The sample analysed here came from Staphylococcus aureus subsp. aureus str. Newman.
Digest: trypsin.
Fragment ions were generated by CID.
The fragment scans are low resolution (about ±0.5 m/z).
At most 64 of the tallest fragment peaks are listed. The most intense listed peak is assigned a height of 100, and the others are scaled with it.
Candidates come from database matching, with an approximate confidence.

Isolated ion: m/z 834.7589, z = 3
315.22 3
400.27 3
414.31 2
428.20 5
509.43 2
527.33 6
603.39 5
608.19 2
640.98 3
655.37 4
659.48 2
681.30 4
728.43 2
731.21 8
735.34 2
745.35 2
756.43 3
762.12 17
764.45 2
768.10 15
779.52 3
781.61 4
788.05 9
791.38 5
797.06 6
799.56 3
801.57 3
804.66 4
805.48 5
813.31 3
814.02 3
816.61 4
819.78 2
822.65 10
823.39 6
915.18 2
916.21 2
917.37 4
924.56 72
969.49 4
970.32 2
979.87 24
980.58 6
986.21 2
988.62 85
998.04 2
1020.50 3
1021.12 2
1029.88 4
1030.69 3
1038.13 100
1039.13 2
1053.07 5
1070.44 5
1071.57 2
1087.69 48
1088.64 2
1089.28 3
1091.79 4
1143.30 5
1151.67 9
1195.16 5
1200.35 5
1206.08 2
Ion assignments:
m/z 603.39: y(4)
m/z 917.37: y(7)
m/z 681.30: y(11) 2+
m/z 788.05: y(13) 2+
m/z 924.56: y(15) 2+
m/z 988.62: y(16) 2+
m/z 1038.13: y(17) 2+
m/z 1087.69: y(18) 2+
m/z 1151.67: y(19) 2+
m/z 768.10: y(19) 3+
m/z 1195.16: y(20) 2+
m/z 428.20: b(4)
m/z 527.33: b(5)
m/z 655.37: b(6)
m/z 822.65: y(14)-H2O 2+
m/z 762.12: y(19)-H2O 3+
m/z 823.39: b(7)-H2O
m/z 731.21: y(12) 2+ or y(5)
m/z 979.87: y(16)-NH3 2+ or y(16)-H2O 2+
Putative IDs:
* ISQVVQWSNVAMEIADKWQNR (0.99)
Mods: none; Calculated monoisotopic mass: 2501.2485 Da; Error: +2.5 ppm; Explained intensity: 76%; Protein: UPF0478 protein SAV1739 (SAV1739, Q99TC5); Position in protein: 115-135; Stretches of unproven order: W7-S8, N9-V10, A11-I14, A15-K17, W18-R21